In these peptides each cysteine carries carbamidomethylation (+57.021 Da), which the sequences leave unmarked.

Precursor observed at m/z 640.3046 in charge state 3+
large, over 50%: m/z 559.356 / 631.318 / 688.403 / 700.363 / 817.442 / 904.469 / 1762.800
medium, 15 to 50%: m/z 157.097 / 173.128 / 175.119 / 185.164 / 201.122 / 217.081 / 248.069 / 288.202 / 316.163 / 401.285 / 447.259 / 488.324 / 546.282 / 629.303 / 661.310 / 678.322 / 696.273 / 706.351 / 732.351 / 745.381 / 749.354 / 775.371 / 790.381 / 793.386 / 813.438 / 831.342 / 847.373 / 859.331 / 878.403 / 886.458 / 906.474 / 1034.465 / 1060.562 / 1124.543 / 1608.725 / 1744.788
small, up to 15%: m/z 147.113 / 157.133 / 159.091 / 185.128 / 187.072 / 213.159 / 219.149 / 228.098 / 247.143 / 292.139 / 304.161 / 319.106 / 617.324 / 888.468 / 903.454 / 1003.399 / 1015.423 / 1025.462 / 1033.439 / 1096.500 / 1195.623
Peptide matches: {"GVPGHSMEGYSEEASLLR": "confident, 99%"}
Chemical formula: C81H127N23O29S
Mass error: +1.5 ppm
Matched intensity: 39%
Taxon: Homo sapiens
Measured neutral mass: 1917.892 Da
Peak labels: 175.119 -> y1, 288.202 -> y2, 401.285 -> y3, 488.324 -> y4, 559.356 -> y5, 688.403 -> y6, 817.442 -> y7, 904.469 -> y8, 1124.543 -> y10, 1608.725 -> y14, 1762.800 -> y16, 157.097 -> b2, 1015.423 -> b10, 1744.788 -> b17, 886.458 -> y8-H2O, 292.139 -> internal PGH

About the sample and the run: The sample derives from Homo sapiens. Experimental condition: material: kidney glomeruli (laser-microdissected, FFPE biopsy); clinical group: membranous nephropathy. Peptides were generated by digestion with trypsin. Mass spectrometer: Q Exactive.